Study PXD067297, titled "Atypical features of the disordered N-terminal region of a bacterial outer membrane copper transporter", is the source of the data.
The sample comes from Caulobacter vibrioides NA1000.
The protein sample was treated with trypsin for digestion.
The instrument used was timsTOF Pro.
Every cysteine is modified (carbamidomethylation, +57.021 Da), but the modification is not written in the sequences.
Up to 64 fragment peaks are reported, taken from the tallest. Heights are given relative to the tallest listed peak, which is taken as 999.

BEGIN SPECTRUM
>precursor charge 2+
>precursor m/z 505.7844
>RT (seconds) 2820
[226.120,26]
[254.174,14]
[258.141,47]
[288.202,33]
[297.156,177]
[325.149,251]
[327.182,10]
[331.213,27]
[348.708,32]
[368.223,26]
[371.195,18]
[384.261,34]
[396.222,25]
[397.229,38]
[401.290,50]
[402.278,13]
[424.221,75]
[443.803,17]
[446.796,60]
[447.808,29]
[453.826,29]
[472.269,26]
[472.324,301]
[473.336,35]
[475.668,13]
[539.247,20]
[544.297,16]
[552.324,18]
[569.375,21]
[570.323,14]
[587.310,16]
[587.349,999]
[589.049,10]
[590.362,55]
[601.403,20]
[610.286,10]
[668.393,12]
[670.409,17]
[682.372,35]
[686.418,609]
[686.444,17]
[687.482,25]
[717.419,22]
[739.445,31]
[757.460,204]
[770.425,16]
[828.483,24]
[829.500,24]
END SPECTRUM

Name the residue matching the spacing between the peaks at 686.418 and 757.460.
The separation is 71.042, consistent with alanine (A) at residue mass 71.037.

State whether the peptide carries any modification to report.
Yes. To be listed: cyclisation to pyroglutamate on the N-terminus.

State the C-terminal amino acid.
Arginine, i.e. R.

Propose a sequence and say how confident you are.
{"(-17.03)-QAAAVDALLR": "near certain, 99%"}

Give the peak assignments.
a3 226.12, y2 288.20, a4 297.16, b4 325.15, y3-NH3 384.26, a5 396.22, y3 401.29, b5 424.22, y4 472.32, b6 539.25, y5-NH3 570.32, y5 587.35, b7 610.29, y6 686.42, y7-H2O 739.45, y7 757.46, y8 828.48

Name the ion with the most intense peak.
m/z 587.349, ion y5, the last 5 residues (DALLR), charge 1+.

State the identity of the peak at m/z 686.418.
That's y6 at m/z 686.418, in other words the last 6 residues (VDALLR), charge 1+.